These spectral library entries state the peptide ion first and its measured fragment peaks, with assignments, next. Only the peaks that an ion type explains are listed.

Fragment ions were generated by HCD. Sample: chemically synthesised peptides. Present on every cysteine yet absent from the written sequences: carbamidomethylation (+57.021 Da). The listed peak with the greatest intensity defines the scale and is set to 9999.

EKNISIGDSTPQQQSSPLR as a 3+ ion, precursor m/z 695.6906
1. 226.119,483 (internal PQ)
2. 240.135,313 (b2-H2O)
3. 354.177,356 (b3-H2O)
4. 385.255,876 (y3)
5. 408.224,308 (y7²⁺)
6. 463.733,262 (b9-H2O²⁺)
7. 467.262,295 (b4-H2O)
8. 472.288,834 (y4)
9. 485.271,401 (b4)
10. 512.265,1333 (y9-NH3²⁺)
11. 514.256,477 (b10-H2O²⁺)
12. 520.778,9999 (y9²⁺)
13. 554.293,333 (b5-H2O)
14. 559.320,2163 (y5)
15. 571.299,675 (y10²⁺)
16. 635.819,255 (b12²⁺)
17. 667.383,769 (b6-H2O)
18. 672.337,240 (y12²⁺)
19. 685.391,895 (b6)
20. 687.381,2168 (y6)
21. 689.679,1269 (parent-H2O³⁺)
22. 690.017,2195 (parent-NH3³⁺)
23. 692.334,276 (y13-NH3²⁺)
24. 699.845,422 (b13²⁺)
25. 700.840,1676 (y13²⁺)
26. 757.381,606 (y14²⁺)
27. 763.875,549 (b14²⁺)
28. 798.403,345 (y7-NH3)
29. 800.900,711 (y15²⁺)
30. 815.436,1767 (y7)
31. 839.429,282 (b8-H2O)
32. 857.439,544 (b8)
33. 926.454,489 (b9-H2O)
34. 943.496,449 (y8)
35. 944.471,356 (b9)
36. 1023.531,370 (y9-NH3)
37. 1027.503,1132 (b10-H2O)
38. 1040.547,2923 (y9)
39. 1045.516,2176 (b10)
40. 1270.619,315 (b12)
How sure: 0.99

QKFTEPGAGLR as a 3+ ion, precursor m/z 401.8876
1. 120.081,817 (b2-H2O²⁺)
2. 127.087,249 (internal PG-CO)
3. 155.082,548 (internal PG)
4. 175.119,984 (y1)
5. 226.119,215 (internal PGA)
6. 239.149,595 (b2-H2O)
7. 240.134,859 (b2-NH3)
8. 244.138,281 (b4-H2O²⁺)
9. 285.671,9999 (y6²⁺)
10. 288.203,300 (y2)
11. 308.658,263 (b5-H2O²⁺)
12. 341.185,231 (y7-H2O²⁺)
13. 345.224,3108 (y3)
14. 357.184,436 (b6-H2O²⁺)
15. 360.155,327 (internal FTE-H2O)
16. 378.165,280 (internal FTE)
17. 387.201,533 (b3-NH3)
18. 396.222,228 (internal PGAGL)
19. 416.261,2807 (y4)
20. 456.261,337 (y5-NH3)
21. 473.283,8798 (y5)
22. 487.263,362 (b4-H2O)
23. 488.250,978 (b4-NH3)
24. 505.280,247 (b4)
25. 506.265,212 (b10-H2O²⁺)
26. 553.305,263 (y6-NH3)
27. 570.336,7665 (y6)
28. 616.308,1119 (b5-H2O)
29. 617.297,1132 (b5-NH3)
30. 634.321,652 (b5)
31. 681.367,381 (y7-H2O)
How sure: 0.99

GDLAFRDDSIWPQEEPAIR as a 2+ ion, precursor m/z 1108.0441
1. 175.119,771 (y1)
2. 439.268,175 (y4-NH3)
3. 456.292,2232 (y4)
4. 585.334,1021 (y5)
5. 775.372,934 (b7)
6. 856.419,216 (y14²⁺)
7. 890.401,2484 (b8)
8. 922.461,271 (y8-NH3)
9. 939.490,1027 (y8)
10. 965.470,211 (y16²⁺)
11. 1022.018,9999 (y17²⁺)
12. 1071.021,235 (y18-NH3²⁺)
13. 1090.514,584 (b10)
14. 1099.037,1932 (parent-H2O²⁺)
15. 1125.571,638 (y9)
16. 1238.641,187 (y10)
17. 1276.601,739 (b11)
18. 1325.682,2071 (y11)
19. 1440.698,692 (y12)
20. 1501.704,171 (b13)
21. 1555.743,332 (y13)
22. 1630.746,485 (b14)
23. 1759.792,1321 (b15)
How sure: 0.99

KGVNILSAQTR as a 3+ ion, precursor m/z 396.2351
1. 112.087,221 (immonium R-NH3)
2. 129.102,1680 (internal GV-CO)
3. 131.082,940 (internal SA-CO)
4. 157.097,350 (internal GV)
5. 158.092,1217 (y1-NH3)
6. 159.077,748 (internal SA)
7. 175.119,2091 (y1)
8. 183.112,234 (internal LS-H2O)
9. 200.104,348 (internal AQ)
10. 201.123,239 (internal LS)
11. 214.118,315 (internal VN)
12. 257.196,253 (a3)
13. 259.140,1371 (y2-NH3)
14. 267.182,595 (b3-H2O)
15. 271.140,1001 (internal GVN)
16. 276.167,909 (y2)
17. 285.192,917 (b3)
18. 287.134,482 (internal SAQ)
19. 382.208,4472 (b4-NH3)
20. 384.222,494 (internal GVNI)
21. 386.213,295 (y3-H2O)
22. 387.198,833 (y3-NH3)
23. 399.234,1554 (b4)
24. 404.225,1440 (y3)
25. 458.238,220 (y4-NH3)
26. 475.263,1857 (y4)
27. 484.324,3786 (a5)
28. 494.307,251 (b5-H2O)
29. 495.293,1982 (b5-NH3)
30. 512.319,3554 (b5)
31. 544.284,484 (y5-H2O)
32. 545.268,521 (y5-NH3)
33. 562.294,9999 (y5)
34. 657.365,412 (y6-H2O)
35. 675.378,904 (y6)
How sure: 0.99